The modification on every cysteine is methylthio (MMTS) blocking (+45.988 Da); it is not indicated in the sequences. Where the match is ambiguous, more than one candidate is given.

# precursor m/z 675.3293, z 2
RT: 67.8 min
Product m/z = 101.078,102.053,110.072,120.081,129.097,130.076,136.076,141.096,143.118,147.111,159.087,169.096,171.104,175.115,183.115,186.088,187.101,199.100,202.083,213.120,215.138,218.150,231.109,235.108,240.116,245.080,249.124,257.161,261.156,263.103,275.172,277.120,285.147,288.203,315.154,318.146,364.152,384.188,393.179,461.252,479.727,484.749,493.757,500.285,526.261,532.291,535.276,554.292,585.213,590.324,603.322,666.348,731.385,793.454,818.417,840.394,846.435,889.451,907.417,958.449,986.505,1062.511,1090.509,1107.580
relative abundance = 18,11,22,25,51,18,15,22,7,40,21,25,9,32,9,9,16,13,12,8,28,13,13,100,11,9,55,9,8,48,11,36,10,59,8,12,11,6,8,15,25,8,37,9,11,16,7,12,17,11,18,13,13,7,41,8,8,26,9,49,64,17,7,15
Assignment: DFTPASQAAWQK
ID confidence: 99%
Other contenders: -
Theoretical neutral mass: 1348.6412 Da
Precursor mass error: +2.1 ppm
Share of listed intensity explained: 39%
Cleavages seen: 10 of 11
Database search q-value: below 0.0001
Measured neutral mass: 1348.644 Da
Ion assignments: {"a2": 235.108, "y9": 986.505, "b2": 263.103, "y7": 818.417, "y1": 147.111, "y9 2+": 493.757, "y8": 889.451, "imm(F)": 120.081, "y5": 603.322, "y4": 532.291, "y3": 461.252, "y6": 731.385, "y2": 275.172, "b3": 364.152, "int PASQAA": 526.261, "y2-H2O": 257.161, "y9-H2O 2+": 484.749, "y10-H2O 2+": 535.276, "int PASQ": 384.188}

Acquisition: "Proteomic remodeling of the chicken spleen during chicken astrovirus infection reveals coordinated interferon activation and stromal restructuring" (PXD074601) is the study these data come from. The sample under study is from Gallus gallus. Recorded for this sample: strain: specific-pathogen-free White Leghorn; material: spleen; time: 4 days post-infection. The proteins underwent trypsin digestion. The mass spectrometer was Q Exactive.